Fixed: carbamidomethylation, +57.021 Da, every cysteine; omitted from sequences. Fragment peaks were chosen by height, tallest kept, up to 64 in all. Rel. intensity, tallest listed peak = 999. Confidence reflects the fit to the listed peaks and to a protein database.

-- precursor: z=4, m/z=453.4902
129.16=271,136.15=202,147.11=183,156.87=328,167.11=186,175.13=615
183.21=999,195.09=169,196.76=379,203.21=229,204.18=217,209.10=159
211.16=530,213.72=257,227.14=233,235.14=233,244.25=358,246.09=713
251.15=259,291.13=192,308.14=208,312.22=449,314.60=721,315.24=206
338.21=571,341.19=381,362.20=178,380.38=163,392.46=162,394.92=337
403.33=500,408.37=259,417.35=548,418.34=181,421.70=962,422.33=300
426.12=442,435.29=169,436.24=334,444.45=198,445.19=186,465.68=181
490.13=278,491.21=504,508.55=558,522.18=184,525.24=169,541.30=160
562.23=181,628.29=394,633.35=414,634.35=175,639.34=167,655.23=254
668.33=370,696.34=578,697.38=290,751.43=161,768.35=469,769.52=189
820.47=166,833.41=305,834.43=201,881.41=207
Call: SRPLANGHPILNN(deam)NHR - likely; else SRPLANGHPILNNN(deam)HR - unlikely
Taxon: Homo sapiens
Precursor neutral mass: 1809.932 Da
Explained peaks for the first candidate:
y1	175.13
y3^2	213.72
b2-NH3	227.14
b2	244.25
y2	312.22
b3	341.19
b8-H2O^2	408.37
b8^2	417.35
y3	426.12
b4-H2O	436.24
b9^2	465.68
y13^3	491.21
b10^2	522.18
b5	525.24
y4	541.30
b6	639.34
y5	655.23
b7	696.34
b7 iso1	697.38
y6	768.35
y6 iso1	769.52
b8	833.41
b8 iso1	834.43
y7	881.41

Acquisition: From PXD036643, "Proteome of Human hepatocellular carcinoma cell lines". The sample material stems from Homo sapiens. Digestion: trypsin. Note that the data were acquired on Q Exactive HF with HCD fragmentation. The fragment scans are low resolution (about ±0.5 m/z).